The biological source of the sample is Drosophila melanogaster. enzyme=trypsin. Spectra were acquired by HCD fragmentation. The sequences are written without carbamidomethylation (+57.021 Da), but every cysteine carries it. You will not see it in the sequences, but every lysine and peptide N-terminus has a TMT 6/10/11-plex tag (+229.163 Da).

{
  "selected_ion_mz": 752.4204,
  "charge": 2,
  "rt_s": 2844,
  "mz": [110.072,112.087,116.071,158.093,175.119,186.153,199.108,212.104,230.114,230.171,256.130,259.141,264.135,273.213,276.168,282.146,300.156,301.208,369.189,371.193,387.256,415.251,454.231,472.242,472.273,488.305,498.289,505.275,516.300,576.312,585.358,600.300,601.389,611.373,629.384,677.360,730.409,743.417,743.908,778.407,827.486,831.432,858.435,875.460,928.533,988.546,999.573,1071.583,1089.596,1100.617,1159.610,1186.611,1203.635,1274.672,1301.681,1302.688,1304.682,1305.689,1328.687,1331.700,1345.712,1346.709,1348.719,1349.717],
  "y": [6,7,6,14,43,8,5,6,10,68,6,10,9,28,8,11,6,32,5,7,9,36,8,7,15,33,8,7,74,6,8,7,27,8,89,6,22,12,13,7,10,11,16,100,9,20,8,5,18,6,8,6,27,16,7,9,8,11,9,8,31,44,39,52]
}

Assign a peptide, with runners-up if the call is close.
ANTLPTTATQTR
Assignment confidence: 0.99
Runners-up: none found

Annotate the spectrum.
  112.087 R-NH3 immonium
  158.093 y1-NH3
  175.119 y1
  199.108 int(PT)
  212.104 int(TQ-H2O)
  230.114 int(TQ)
  230.171 tag ion
  259.141 y2-NH3
  273.213 a1
  276.168 y2
  282.146 int(PTT-H2O)
  300.156 int(PTT)
  301.208 b1
  371.193 int(PTTA)
  387.256 a2
  415.251 b2
  472.242 int(PTTAT)
  488.305 a3
  498.289 b3-H2O
  505.275 y4
  516.300 b3
  576.312 y5
  600.300 int(PTTATQ)
  601.389 a4
  611.373 b4-H2O
  629.384 b4
  677.360 y6
  743.417 parent-H2O 2+
  743.908 parent-NH3 2+
  778.407 y7
  827.486 b6
  858.435 y8-NH3
  875.460 y8
  928.533 b7
  988.546 y9
  999.573 b8
  1071.583 y10-H2O
  1089.596 y10
  1100.617 b9
  1186.611 y11-NH3
  1203.635 y11

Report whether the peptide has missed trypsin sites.
No missed sites.

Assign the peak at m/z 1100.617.
That's b9 at m/z 1100.617, in other words the first 9 residues (ANTLPTTAT), charge 1+.